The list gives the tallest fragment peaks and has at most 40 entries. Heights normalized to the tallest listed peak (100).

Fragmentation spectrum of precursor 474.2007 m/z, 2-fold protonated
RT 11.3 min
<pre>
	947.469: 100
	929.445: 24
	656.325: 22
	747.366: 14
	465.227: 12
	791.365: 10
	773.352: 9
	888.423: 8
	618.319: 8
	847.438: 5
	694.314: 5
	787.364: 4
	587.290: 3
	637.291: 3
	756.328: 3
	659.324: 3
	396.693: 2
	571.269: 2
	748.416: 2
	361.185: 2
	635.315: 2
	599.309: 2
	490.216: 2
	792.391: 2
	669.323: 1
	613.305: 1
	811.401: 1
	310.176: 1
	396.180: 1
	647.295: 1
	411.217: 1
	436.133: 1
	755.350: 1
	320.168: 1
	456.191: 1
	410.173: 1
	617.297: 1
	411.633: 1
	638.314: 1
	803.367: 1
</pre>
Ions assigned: 310.176: y2 +YK | 411.217: y3 +T | 599.309: y5 +ST | 656.325: y6 +G | 787.364: y7 +M | 436.133: b4 | 638.314: y6-H2O
Ranking:
  C(+57.02)MGSTTYK: probable, 90%
Modifications: carbamidomethylation on C1; Precursor error: -2.1 ppm; Explained intensity: 12%; Backbone bonds with an ion: 6 of 7; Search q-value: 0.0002; From protein: ATP-dependent clp protease ATP-binding subunit ClpA (clpA, A0A0H3C9D6); Residues: 330-337; Species: Caulobacter vibrioides; Order not fixed by the main ion series: Y7-K8
Further peaks fit a co-eluting peptide: RPGFEADR, 2+, precursor 474.24. Ions: 361.185: y3 | 587.290: b5 | 637.291: y5 | 694.314: y6 | 773.352: b7 | 791.365: y7

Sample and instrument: Organism: Caulobacter vibrioides NA1000. The sample: strain: NA1000; medium: PYE. Digested with trypsin. Which instrument? timsTOF Pro.